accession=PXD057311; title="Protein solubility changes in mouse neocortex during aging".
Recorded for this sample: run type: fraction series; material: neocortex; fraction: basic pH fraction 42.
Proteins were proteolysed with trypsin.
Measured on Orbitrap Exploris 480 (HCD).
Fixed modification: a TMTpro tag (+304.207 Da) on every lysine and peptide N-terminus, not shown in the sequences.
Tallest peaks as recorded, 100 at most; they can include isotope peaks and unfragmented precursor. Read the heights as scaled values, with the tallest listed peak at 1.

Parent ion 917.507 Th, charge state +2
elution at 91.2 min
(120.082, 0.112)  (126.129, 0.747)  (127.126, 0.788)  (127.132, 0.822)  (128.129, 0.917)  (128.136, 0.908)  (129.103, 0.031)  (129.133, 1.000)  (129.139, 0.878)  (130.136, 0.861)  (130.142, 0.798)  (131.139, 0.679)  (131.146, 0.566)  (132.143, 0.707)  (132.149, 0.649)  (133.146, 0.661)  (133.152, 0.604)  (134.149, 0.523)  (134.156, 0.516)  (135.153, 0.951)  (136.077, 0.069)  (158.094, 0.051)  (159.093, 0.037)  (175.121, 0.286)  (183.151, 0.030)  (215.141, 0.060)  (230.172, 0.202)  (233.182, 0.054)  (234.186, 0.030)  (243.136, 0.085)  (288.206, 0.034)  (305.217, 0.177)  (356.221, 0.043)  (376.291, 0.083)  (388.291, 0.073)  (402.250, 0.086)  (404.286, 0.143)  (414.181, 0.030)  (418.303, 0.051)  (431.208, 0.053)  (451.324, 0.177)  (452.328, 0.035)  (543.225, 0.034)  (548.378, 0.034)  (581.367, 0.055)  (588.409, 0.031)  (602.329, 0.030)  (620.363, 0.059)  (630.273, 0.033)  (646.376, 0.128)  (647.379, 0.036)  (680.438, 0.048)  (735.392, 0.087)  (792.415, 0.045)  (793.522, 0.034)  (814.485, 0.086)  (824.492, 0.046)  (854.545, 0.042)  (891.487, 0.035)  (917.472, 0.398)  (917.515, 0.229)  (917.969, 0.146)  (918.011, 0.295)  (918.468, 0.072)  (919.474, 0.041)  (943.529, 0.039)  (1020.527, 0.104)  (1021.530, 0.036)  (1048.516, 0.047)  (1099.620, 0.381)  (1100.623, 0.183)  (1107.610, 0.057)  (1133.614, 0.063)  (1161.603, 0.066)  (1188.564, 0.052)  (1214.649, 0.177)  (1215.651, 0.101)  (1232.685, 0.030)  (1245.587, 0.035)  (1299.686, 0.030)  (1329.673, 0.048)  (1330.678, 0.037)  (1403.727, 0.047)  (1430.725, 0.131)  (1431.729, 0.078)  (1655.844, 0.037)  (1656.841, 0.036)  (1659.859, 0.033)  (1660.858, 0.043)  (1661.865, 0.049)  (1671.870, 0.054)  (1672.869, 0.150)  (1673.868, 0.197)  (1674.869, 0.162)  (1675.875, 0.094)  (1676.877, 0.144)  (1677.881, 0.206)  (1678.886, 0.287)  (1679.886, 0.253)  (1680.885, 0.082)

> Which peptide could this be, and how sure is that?
VTDDGVELVAENLR 0.99

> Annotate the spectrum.
y1 +R = 175.121; y2 +L = 288.206; y3 +N = 402.250; y5 +AE = 602.329; y7 +LV = 814.485; y8 +E = 943.529; y10 +GV = 1099.620; y11 +D = 1214.649; y12 +D = 1329.673; y13 +T = 1430.725; b1 +V = 404.286; b3 +TD = 620.363; b4 +D = 735.392; b5 +G = 792.415; b6 +V = 891.487; b7 +E = 1020.527; b8 +L = 1133.614; b9 +V = 1232.685; y1-NH3 = 158.094; a1 = 376.291; whole tag = 305.217; reporter ion = 126.129; reporter ion = 127.126; reporter ion = 127.132; reporter ion = 128.129; reporter ion = 128.136; reporter ion = 129.133; reporter ion = 129.139; reporter ion = 130.136; reporter ion = 130.142; reporter ion = 131.139; reporter ion = 131.146; reporter ion = 132.143; reporter ion = 132.149; reporter ion = 133.146; reporter ion = 133.152; reporter ion = 134.149; reporter ion = 134.156; reporter ion = 135.153; b7+i = 1021.530; y10+i = 1100.623; y11+i = 1215.651; y12+i = 1330.678; y13+i = 1431.729

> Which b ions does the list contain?
b1, b3, b4, b5, b6, b7, b8 and b9.

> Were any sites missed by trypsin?
Zero missed sites.